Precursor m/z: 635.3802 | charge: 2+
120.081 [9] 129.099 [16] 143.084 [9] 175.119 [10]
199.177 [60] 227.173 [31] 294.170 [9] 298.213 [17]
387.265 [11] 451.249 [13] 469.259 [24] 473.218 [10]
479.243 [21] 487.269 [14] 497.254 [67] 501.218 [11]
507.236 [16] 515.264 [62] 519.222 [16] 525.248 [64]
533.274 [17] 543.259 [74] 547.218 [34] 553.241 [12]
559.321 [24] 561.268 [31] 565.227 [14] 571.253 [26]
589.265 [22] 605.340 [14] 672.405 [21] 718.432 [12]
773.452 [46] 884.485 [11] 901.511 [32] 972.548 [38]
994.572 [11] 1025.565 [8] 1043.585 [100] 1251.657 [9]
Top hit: LIAAQTLGDLVR (80%); else IIAAQTLGDLVR (20%)
Labelled peaks under the best match:
1043.59: y_10
773.45: y_7
972.55: y_9
901.51: y_8
227.17: b_2
559.32: y_5
672.41: y_6
298.21: b_3
884.49: y_8-NH3
175.12: y_1
1025.57: y_10-H2O

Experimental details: Peptides were generated by digestion with trypsin.